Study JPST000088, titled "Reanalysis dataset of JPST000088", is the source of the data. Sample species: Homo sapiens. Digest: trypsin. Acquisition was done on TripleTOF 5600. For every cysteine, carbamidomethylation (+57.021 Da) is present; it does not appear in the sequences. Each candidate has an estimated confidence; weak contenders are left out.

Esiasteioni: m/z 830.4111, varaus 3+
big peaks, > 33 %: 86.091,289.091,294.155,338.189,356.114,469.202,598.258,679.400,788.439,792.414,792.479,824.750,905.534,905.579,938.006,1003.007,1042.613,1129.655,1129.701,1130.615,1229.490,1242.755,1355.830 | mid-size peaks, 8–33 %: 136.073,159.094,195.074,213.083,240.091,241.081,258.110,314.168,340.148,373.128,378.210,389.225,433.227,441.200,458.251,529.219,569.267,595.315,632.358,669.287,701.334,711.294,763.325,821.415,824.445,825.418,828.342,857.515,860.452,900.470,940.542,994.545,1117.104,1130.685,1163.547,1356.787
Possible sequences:
* QEDLEACCQLLSHILEVLYR, 90%
Molecular formula: C107H173N29O35S2 | Calculated mass: 2488.2090 Da | Mass error: +1.0 ppm | Bond coverage: 9 of 19 | Protein: Dedicator of cytokinesis protein 1 (DOCK1, Q14185) | Protein positions: 874-893 | Organism: Homo sapiens | Order not fixed by the main ion series: Q1-E2, L4-E5, A6-Q9, L15-L18, Y19-R20
Identified fragments: 136.073 [Y immonium], 241.081 [b2-NH3], 258.110 [b2], 338.189 [y2], 356.114 [b3-NH3], 373.128 [b3], 469.202 [b4-NH3], 669.287 [b6-NH3], 792.479 [y6], 824.750 [parent-NH3³⁺], 905.534 [y7], 938.006 [y15²⁺], 1042.613 [y8], 1129.655 [y9], 1229.490 [b10-H2O], 1355.830 [y11]